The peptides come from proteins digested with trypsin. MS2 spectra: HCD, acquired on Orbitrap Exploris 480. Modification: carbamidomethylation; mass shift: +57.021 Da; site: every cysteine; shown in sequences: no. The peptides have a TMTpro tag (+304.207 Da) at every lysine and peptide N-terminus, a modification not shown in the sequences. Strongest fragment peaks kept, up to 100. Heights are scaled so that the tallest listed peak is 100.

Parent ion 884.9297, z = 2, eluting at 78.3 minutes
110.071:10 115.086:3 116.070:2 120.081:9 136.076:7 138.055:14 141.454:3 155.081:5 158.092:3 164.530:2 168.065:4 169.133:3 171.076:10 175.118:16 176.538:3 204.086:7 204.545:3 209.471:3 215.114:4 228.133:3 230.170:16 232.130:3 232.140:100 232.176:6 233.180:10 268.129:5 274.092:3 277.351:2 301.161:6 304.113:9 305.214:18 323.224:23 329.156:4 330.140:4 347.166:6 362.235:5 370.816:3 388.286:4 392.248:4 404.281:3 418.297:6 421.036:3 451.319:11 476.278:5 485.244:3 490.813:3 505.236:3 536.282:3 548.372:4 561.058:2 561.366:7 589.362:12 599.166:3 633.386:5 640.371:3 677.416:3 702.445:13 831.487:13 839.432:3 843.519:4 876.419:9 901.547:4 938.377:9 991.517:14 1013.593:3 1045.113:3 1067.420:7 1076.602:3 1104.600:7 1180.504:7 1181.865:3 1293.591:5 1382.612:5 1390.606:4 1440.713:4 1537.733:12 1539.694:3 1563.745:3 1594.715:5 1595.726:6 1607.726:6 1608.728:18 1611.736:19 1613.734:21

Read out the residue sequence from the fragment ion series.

Charge 2+ and m/z 884.9297 put the neutral mass of the precursor at 1767.845 Da.

y series, read from the C-terminus, beginning at water plus a proton (19.018):
y1 175.118: +156.100 = R
y2 232.140: +57.022 = G
y3 347.166: +115.026 = perhaps D
y5 505.236: +158.070 = a gap that could be A + S, or G + T
y? 938.377: +433.141 = a gap (residues unknown)
y? 1067.420: +129.043 = perhaps E
y? 1180.504: +113.084 = L/I
y? 1293.591: +113.087 = L/I
Spacing between the final y ion and MH+: 475.26 = a gap that could be G + N, after taking off the terminal +304.21

Starting from a proton (1.007), the b series reads from the N-terminus:
b1 362.235: +361.228 = G with the terminal +304.21
b2 476.278: +114.043 = N
b3 589.362: +113.084 = L/I
b4 702.445: +113.083 = L/I
b5 831.487: +129.042 = perhaps E
b6 991.517: +160.030 = C(+57.02)
b7 1104.600: +113.083 = L/I
b? 1537.733: +433.133 = a gap (residues unknown)
MH+ minus water minus the last b ion: 213.11 = a gap that could be G + R, or N + V

From b 1104.600, y 505.236 and the neutral mass: 160.02 = C(+57.02)

Partial sequence: GNLL{129.042}CLC{158.070}{115.026}GR. L = Leu or Ile.

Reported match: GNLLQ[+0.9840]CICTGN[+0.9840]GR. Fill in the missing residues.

Q[+0.9840] accounts for the 129.042 gap (calc. 129.043).
TG accounts for the 158.070 gap (calc. 158.069).
N[+0.9840] accounts for the 115.026 gap (calc. 115.027).
Calculated mass 1767.857 Da; observed 1767.845 Da.

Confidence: 99%
Peak assignments: [(175.118, "y1"), (232.140, "y2"), (347.166, "y3"), (505.236, "y5"), (938.377, "y8"), (1067.420, "y9"), (1180.504, "y10"), (1293.591, "y11"), (362.235, "b1"), (476.278, "b2"), (589.362, "b3"), (702.445, "b4"), (831.487, "b5"), (991.517, "b6"), (1104.600, "b7"), (1537.733, "b11"), (158.092, "y1-NH3"), (215.114, "y2-NH3"), (329.156, "y3-H2O"), (330.140, "y3-NH3"), (1390.606, "y12-NH3"), (561.366, "a3"), (1076.602, "a7"), (876.419, "parent-NH3^2"), (228.133, "internal-NL"), (305.214, "tag ion")]